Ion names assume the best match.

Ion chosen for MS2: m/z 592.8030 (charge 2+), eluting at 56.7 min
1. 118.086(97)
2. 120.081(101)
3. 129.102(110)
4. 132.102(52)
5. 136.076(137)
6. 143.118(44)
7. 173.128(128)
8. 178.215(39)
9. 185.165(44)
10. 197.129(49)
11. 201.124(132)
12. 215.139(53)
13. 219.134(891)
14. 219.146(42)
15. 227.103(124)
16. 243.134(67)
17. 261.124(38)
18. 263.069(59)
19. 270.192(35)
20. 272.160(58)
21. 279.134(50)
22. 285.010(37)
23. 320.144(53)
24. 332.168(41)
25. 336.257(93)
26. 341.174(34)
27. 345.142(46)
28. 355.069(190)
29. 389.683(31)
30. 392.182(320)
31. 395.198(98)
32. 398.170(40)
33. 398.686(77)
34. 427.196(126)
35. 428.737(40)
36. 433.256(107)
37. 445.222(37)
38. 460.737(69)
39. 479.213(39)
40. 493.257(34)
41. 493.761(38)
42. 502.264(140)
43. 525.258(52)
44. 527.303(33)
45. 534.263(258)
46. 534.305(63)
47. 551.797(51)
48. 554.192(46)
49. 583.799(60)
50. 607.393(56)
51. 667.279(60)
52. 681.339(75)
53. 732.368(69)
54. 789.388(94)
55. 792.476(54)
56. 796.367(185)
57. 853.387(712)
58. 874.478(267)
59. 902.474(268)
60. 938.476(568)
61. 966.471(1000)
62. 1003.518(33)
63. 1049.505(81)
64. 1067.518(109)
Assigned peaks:
- 118.086: y1 +V
- 219.134: y2 +T
- 270.192: b2 +RL
- 433.256: b3 +Y
- 534.305: b4 +T
- 681.339: b5 +M(+15.99)
- 341.174: b5(2+)
- 796.367: b6 +D
- 398.686: b6(2+)
- 853.387: b7 +G
- 427.196: b7(2+)
- 966.471: b8 +I
- 1067.518: b9 +T
- 534.263: b9(2+)
- 201.124: y2-18
- 332.168: b5-18(2+)
- 732.368: b6-64
- 389.683: b6-18(2+)
- 789.388: b7-64
- 902.474: b8-64
- 1003.518: b9-64
- 1049.505: b9-18
- 525.258: b9-18(2+)
- 938.476: a8
- 583.799: p-18(2+)
- 197.129: internal-IT-18
- 215.139: internal-IT
- 263.069: internal-M(+15.99)D
- 272.160: internal-GIT
- 136.076: imm. Y
Ranking:
1. RLYTM(+15.99)DGITV, almost certain
Calculated monoisotopic mass: 1183.5907 Da | Backbone bonds with an ion: 8 of 9 | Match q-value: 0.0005 | From protein: Cytochrome P450 2E1 (CYP2E1, P05181) | Protein positions: 282-291 | Residues the ladder does not order: R1-L2

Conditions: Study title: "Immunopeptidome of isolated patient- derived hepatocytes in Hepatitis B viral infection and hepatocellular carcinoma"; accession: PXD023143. Sample from Homo sapiens. Recorded for this sample: extract: HLA-I bound peptides (immunoprecipitation). There was no protease digestion in this experiment. MS2 spectra: HCD, acquired on Orbitrap Fusion Lumos.